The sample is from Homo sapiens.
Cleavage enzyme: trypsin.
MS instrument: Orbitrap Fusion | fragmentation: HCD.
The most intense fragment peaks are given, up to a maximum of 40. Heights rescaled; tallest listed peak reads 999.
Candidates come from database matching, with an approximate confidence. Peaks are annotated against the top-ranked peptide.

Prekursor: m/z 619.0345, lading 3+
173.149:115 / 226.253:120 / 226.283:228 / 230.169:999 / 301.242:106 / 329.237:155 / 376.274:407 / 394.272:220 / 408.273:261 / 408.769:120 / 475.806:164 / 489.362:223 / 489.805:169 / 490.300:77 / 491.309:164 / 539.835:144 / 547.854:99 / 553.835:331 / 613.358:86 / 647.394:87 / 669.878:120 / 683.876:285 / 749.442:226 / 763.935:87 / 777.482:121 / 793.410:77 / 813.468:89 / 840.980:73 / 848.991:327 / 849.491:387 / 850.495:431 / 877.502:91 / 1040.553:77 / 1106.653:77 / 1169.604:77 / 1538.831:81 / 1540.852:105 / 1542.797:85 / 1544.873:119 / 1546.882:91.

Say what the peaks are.
376.274 -> y1; 489.362 -> y2; 749.442 -> y4; 877.502 -> y5; 1040.553 -> y6; 1169.604 -> y7; 763.935 -> y8++; 329.237 -> b1; 408.273 -> b3++; 489.805 -> b4++; 1106.653 -> b5; 553.835 -> b5++; 683.876 -> b7++; 301.242 -> a1; 613.358 -> precursor-NH3+++; 230.169 -> whole tag

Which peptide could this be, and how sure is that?
- (tmt)-VK(tmt)EYQMELK(tmt) | 99%

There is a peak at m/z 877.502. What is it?
At m/z 877.502: y5, corresponding to the last 5 residues (QMELK), charge 1+.

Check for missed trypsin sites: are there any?
Missed cleavages: 1; C-terminal to K2.

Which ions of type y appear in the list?
y1, y2, y4, y5, y6, y7 and y8.